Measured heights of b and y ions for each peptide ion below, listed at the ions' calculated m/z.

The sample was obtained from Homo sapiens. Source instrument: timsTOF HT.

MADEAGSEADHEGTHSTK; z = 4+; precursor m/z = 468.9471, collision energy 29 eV
```
[606.268]=100 y11²⁺
[541.747]=78 y10²⁺
[506.228]=67 y9²⁺
[678.295]=56 y13²⁺
[759.363]=56 y7
[335.193]=52 y3
[1082.486]=50 y10
[318.112]=47 b3
[896.422]=45 y8
[472.251]=41 y4
[448.715]=33 y8²⁺
[575.213]=33 b6
[713.813]=33 y14²⁺
[573.299]=32 y5
[248.160]=31 y2
[447.154]=29 b4
[1011.449]=27 y9
[778.335]=25 y15²⁺
[630.321]=24 y6
```

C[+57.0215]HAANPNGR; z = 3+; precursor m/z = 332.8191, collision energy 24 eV
```
[298.097]=100 b2
[369.134]=63 b3
[232.140]=52 y2
[346.183]=50 y3
[440.171]=41 b4
[443.236]=38 y4
[554.214]=23 b5
```

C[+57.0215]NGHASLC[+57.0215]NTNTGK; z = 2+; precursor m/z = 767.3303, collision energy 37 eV
```
[627.230]=100 b6
[469.161]=87 b4
[634.315]=70 y6
[419.225]=54 y4
[794.346]=54 y7
[540.198]=51 b5
[1014.388]=50 b9
[520.273]=38 y5
[1259.580]=32 y12
[1065.499]=28 y10
```

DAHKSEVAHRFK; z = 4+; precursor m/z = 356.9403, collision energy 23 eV
```
[487.264]=100 y8²⁺
[450.282]=92 y3
[658.378]=92 y5
[329.693]=81 y5²⁺
[587.341]=65 y4
[973.521]=62 y8
[757.447]=61 y6
[294.174]=50 y4²⁺
[886.489]=29 y7
```

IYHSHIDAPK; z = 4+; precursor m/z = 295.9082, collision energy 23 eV
```
[340.690]=100 y6²⁺
[452.735]=93 y8²⁺
[244.166]=79 y2
[315.203]=65 y3
[384.206]=62 y7²⁺
[543.314]=60 y5
[430.230]=56 y4
[414.214]=45 b3
[638.305]=41 b5
```

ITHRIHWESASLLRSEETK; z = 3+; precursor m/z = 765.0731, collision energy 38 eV
```
[675.349]=100 y12²⁺
[379.725]=77 b6²⁺
[716.378]=67 b12²⁺
[1074.053]=64 b18²⁺
[1023.529]=49 b17²⁺
[537.286]=44 b8²⁺
[758.442]=44 b6
[508.299]=40 b4
[1090.564]=40 y18²⁺
[1040.040]=36 y17²⁺
[1062.579]=36 y9
[1220.648]=36 y11
[975.547]=35 y8
[850.971]=32 b14²⁺
[248.160]=29 y2
[1349.691]=29 y12
[862.463]=22 y7
```

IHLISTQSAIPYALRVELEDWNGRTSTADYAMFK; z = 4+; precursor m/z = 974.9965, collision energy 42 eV
```
[659.322]=100 y5
[793.457]=52 b7
[364.234]=50 b3
[564.350]=47 b5
[1033.466]=46 y9
[1064.610]=29 b10
```

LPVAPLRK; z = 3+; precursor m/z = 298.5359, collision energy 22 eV
```
[342.232]=100 y6²⁺
[257.179]=99 y4²⁺
[584.388]=84 y5
[683.456]=80 y6
[513.351]=63 y4
[303.214]=55 y2
[416.298]=49 y3
```

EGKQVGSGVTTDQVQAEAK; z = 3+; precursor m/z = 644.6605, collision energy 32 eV
```
[472.246]=100 b10²⁺
[545.772]=87 y10²⁺
[989.490]=76 y9
[1090.537]=72 y10
[645.357]=64 y6
[443.225]=50 b4
[347.193]=49 y3
[842.437]=47 b9
[773.415]=42 y7
[644.312]=39 b13²⁺
[546.288]=38 y5
[743.368]=33 b8
[888.442]=29 y8
```

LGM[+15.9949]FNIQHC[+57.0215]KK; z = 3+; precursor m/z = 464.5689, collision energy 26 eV
```
[700.356]=100 y5
[537.779]=81 y8²⁺
[813.440]=75 y6
[820.402]=71 b7
[611.297]=69 y9²⁺
[572.297]=68 y4
[927.483]=68 y7
[579.260]=62 b5
[639.808]=59 y10²⁺
[435.238]=50 y3
[464.245]=50 y7²⁺
[1074.551]=50 y8
```

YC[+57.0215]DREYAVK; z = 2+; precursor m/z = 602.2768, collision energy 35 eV
```
[887.335]=100 b6
[958.372]=92 b7
[1057.441]=84 b8
[439.128]=63 b3
[480.282]=48 y4
[246.181]=38 y2
[595.229]=38 b4
[880.452]=36 y7
[724.272]=29 b5
```